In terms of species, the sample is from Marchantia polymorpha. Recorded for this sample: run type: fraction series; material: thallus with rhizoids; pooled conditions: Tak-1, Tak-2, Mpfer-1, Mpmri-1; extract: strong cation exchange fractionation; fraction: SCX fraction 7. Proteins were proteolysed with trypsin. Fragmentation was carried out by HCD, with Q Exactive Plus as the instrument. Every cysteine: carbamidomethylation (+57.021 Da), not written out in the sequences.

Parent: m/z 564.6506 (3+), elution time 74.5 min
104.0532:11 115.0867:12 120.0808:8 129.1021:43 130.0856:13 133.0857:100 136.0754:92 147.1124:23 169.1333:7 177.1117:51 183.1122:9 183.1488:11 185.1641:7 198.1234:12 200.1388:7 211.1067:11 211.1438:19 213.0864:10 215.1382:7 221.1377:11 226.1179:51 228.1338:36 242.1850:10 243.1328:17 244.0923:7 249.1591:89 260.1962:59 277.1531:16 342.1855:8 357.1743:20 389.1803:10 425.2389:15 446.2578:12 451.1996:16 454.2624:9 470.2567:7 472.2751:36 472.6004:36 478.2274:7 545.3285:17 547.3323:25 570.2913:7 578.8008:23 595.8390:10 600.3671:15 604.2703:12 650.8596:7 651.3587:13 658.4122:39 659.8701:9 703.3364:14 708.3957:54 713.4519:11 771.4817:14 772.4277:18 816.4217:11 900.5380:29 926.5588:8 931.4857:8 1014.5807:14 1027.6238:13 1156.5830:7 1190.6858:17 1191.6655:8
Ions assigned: 129.1021 y1-H2O+ | 130.0856 y1-NH3+ | 136.0754 imm. Y | 147.1124 y1+ | 242.1850 y2-H2O+ | 249.1591 a2+ | 260.1962 y2+ | 277.1531 b2+ | 389.1803 YPQ internal | 454.2624 y4-H2O+ | 472.2751 y4+ | 472.6004 y12+++ | 478.2274 YTNV internal | 595.8390 y10++ | 600.3671 y5+ | 604.2703 PQYTN internal | 651.3587 y11-NH3++ | 659.8701 y11++ | 703.3364 PQYTNV internal | 708.3957 y12++ | 713.4519 y6+ | 926.5588 y8+ | 1027.6238 y9+ | 1190.6858 y10+
Sequence: LYPQYTNVLKPDLK
Confidence: confident, 99%
Molecular formula: C80H126N18O22; Monoisotopic mass: 1690.9294 Da; Precursor error: +0.3 ppm; Matched intensity: 47%; Bond coverage: 10 of 13; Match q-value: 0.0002; Neutral mass: 1690.930 Da; Residues the ladder does not order: L1-Y2, N7-V8, P11-D12